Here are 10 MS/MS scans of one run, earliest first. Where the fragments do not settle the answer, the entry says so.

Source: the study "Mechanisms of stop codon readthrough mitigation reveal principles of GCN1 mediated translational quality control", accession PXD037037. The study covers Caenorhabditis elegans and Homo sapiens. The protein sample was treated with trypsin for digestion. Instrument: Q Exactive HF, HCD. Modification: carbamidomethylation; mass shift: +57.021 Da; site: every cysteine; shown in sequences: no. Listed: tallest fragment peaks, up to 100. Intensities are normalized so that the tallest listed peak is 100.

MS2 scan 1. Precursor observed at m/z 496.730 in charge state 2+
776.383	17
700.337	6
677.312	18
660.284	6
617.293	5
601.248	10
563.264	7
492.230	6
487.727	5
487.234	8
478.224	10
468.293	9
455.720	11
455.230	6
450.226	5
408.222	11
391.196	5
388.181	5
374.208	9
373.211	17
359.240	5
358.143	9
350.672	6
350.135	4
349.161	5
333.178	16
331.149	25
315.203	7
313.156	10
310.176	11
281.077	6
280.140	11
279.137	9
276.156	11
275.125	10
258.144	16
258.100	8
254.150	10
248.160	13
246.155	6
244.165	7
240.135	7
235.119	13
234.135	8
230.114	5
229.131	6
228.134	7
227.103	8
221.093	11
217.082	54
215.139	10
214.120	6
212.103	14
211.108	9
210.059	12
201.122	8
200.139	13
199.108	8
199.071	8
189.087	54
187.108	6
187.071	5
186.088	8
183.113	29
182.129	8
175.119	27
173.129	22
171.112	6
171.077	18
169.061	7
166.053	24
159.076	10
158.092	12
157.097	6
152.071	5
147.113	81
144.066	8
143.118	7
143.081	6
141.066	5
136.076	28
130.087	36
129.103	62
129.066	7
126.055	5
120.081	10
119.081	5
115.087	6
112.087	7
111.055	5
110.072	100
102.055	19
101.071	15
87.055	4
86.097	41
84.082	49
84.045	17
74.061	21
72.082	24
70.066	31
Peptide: SEVNADETK
Confidence: strong
Chemical formula: C39H65N11O19 | Source protein: Protein hsr-9 (hsr-9, Q7JKP6) | Protein positions: 326-334 | Protein's organism: Caenorhabditis elegans | Measured neutral mass: 991.445 Da
Labelled peaks:
imm V	72.082
imm T	74.061
imm E-H2O	84.045
imm K-NH3	84.082
imm N	87.055
imm E	102.055
y1-H2O+	129.103
y1-NH3+	130.087
y1+	147.113
a2+	189.087
b2-H2O+	199.071
b2+	217.082
y2+	248.160
precursor-H2O++	487.727
y4+	492.230
y5+	563.264
y6-NH3+	660.284
y6+	677.312
y7+	776.383

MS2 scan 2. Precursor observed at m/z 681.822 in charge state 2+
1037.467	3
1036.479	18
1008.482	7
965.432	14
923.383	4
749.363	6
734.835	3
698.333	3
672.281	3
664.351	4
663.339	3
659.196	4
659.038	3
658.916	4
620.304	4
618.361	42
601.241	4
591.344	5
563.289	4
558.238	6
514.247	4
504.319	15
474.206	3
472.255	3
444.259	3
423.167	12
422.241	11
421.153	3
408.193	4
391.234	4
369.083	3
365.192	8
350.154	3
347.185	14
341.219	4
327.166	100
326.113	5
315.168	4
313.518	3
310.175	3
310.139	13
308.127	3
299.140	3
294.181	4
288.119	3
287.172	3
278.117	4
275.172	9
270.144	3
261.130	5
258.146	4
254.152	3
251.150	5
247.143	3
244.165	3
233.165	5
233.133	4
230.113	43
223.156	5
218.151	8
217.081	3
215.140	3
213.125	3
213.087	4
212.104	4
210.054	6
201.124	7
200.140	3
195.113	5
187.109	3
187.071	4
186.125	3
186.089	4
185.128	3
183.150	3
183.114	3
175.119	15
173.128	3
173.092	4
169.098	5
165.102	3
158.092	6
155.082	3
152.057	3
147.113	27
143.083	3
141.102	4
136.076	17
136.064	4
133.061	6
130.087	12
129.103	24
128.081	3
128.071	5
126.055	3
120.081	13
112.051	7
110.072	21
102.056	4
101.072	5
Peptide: unknown
Measured neutral mass: 1361.629 Da

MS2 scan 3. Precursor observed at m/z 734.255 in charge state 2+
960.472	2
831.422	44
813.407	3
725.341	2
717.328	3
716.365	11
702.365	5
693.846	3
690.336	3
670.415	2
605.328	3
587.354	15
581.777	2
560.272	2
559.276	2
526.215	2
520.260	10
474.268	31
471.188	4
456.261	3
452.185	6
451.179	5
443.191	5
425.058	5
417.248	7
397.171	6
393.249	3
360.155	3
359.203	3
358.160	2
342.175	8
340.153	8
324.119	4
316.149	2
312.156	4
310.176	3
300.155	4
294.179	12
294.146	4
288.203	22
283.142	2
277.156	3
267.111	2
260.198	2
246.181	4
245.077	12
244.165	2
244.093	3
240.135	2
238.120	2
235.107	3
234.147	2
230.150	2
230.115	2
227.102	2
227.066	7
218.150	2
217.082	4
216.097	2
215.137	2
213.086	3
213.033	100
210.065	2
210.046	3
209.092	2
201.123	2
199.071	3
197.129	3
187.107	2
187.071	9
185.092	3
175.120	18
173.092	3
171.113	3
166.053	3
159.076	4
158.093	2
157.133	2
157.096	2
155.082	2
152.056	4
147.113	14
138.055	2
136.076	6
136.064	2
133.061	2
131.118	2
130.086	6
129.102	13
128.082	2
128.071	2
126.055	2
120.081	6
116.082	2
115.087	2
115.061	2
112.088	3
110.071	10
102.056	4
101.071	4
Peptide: none found
Measured neutral mass: 1466.495 Da

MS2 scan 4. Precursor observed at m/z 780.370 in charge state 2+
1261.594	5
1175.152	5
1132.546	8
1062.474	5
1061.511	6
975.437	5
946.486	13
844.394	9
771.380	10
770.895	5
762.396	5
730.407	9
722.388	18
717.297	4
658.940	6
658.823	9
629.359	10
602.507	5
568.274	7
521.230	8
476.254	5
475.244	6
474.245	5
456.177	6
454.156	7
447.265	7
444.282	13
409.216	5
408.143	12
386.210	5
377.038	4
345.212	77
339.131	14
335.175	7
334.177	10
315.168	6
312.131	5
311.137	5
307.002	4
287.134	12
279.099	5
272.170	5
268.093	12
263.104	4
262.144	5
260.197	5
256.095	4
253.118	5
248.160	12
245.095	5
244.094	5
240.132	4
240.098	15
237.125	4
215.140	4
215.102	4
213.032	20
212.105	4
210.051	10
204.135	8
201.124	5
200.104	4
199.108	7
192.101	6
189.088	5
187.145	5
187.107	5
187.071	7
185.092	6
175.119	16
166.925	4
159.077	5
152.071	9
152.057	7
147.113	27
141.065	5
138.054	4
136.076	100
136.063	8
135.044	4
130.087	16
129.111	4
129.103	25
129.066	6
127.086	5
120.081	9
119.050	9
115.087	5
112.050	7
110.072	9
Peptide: unassigned
Measured neutral mass: 1558.725 Da

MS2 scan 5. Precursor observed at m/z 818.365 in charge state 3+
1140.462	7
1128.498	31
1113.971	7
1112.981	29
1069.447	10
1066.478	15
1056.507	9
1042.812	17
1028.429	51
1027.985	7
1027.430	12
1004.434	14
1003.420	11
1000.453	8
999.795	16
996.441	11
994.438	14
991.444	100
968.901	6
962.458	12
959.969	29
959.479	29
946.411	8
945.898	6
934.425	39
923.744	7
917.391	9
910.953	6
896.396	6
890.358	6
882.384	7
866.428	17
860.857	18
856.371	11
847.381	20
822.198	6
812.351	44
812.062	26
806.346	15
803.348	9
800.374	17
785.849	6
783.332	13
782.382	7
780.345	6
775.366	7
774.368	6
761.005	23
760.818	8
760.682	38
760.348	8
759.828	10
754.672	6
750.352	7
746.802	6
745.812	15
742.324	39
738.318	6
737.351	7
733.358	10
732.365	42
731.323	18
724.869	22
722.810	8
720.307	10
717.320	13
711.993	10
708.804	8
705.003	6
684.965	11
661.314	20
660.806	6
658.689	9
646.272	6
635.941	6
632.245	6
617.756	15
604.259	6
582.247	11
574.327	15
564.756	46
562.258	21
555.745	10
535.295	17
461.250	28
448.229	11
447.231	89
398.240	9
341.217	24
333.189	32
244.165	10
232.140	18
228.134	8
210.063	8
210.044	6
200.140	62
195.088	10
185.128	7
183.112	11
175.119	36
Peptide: no reliable match
Measured neutral mass: 2452.073 Da

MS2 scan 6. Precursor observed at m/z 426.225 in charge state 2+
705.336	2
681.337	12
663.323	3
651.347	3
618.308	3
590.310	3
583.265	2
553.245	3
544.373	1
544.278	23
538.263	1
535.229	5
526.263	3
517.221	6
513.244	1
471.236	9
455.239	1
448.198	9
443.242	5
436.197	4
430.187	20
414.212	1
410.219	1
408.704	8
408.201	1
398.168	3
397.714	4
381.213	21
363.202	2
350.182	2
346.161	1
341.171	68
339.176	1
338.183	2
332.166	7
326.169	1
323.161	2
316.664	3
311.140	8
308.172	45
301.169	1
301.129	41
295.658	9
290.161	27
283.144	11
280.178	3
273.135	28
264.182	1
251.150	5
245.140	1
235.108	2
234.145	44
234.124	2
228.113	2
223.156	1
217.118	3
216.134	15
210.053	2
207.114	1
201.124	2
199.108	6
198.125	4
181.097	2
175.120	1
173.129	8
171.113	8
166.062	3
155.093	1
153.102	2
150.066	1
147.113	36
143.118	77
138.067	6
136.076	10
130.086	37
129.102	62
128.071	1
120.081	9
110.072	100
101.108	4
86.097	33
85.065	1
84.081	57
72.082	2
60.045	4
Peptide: no reliable match
Measured neutral mass: 850.435 Da

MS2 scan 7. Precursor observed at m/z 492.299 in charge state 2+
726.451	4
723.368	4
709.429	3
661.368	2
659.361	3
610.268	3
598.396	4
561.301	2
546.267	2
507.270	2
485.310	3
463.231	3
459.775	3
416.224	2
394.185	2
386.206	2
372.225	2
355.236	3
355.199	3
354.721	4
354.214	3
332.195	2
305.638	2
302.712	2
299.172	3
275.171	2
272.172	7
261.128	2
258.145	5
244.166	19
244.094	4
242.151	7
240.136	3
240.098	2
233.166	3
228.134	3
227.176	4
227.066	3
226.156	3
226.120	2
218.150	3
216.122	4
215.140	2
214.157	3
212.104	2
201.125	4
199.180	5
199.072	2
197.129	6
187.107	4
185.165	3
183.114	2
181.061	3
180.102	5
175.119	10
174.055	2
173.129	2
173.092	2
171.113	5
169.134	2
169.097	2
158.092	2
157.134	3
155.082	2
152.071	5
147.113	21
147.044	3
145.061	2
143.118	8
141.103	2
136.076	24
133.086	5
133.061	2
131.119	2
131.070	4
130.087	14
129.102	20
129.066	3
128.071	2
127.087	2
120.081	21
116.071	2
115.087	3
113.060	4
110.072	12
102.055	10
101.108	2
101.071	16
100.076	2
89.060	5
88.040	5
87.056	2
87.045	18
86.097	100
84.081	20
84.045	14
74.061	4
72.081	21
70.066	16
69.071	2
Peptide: SGIQLLQPK
Confidence: strong
Chemical formula: C44H78N12O13 | Source protein: Myosin motor domain-containing protein (hum-4, Q20456) | Protein positions: 2497-2505 | Protein's organism: Caenorhabditis elegans | Measured neutral mass: 982.583 Da
Labelled peaks:
imm P	70.066
imm Q-NH3	84.045
imm K-NH3	84.081
imm L/I	86.097
imm Q	101.071
imm K	101.108
y1-H2O+	129.102
y1-NH3+	130.087
b2+	145.061
y1+	147.113
y2-H2O+	226.156
b3-H2O+	240.136
y2+	244.166
b3+	258.145
internal GIQ	299.172
y3-H2O+	354.214
y3-NH3+	355.199
internal IQL	355.236
y3+	372.225
b4+	386.206
y4+	485.310
y5+	598.396
y6-NH3+	709.429
y6+	726.451

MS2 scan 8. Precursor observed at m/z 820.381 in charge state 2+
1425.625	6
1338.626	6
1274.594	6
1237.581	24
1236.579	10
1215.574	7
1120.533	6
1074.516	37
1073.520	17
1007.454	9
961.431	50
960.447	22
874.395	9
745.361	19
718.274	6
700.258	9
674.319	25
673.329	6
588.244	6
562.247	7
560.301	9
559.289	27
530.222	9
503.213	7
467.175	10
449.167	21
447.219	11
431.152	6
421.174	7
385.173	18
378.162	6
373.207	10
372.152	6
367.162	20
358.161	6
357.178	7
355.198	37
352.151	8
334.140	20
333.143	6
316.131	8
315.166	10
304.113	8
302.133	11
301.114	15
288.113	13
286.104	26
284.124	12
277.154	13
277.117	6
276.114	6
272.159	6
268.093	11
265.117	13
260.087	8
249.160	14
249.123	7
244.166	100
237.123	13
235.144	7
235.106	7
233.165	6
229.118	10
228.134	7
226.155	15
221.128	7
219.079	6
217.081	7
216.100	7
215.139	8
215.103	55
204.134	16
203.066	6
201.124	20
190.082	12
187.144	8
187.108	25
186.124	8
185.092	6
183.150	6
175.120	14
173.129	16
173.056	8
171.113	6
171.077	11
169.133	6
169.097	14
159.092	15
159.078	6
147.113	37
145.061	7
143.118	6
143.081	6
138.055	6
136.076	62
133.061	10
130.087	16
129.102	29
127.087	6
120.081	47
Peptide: unassigned
Measured neutral mass: 1638.747 Da
Several fragments fit a peptide of similar m/z: VDSTYLSEANWEPK, 2+, precursor 819.89. Ions: y1+ 147.113, b2+ 215.103, y2+ 244.166, b3+ 302.133, y3+ 373.207, y4+ 559.289, y5+ 673.329, y8+ 960.447, y9+ 1073.520

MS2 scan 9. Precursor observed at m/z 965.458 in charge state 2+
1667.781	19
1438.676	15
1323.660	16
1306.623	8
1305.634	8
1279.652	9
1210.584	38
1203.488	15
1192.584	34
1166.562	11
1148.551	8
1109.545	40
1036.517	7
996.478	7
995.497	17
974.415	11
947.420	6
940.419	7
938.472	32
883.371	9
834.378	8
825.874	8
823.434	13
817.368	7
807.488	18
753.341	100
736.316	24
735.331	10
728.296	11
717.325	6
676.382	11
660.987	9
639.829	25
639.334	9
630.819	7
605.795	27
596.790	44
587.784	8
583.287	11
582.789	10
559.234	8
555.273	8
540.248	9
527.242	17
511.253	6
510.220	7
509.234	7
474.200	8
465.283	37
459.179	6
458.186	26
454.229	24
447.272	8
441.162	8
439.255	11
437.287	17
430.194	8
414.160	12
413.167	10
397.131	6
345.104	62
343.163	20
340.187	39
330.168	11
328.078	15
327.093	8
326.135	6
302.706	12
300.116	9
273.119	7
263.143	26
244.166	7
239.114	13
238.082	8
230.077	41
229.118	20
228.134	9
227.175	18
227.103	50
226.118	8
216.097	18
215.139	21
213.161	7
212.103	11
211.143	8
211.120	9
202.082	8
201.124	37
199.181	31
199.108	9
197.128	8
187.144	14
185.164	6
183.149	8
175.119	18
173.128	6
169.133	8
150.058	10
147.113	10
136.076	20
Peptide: none found
Measured neutral mass: 1928.901 Da

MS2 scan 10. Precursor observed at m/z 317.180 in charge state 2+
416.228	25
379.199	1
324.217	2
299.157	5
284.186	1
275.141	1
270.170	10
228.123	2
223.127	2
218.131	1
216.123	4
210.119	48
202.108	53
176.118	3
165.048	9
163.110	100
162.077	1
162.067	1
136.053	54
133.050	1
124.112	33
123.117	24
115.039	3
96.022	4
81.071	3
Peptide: no reliable match
Measured neutral mass: 632.345 Da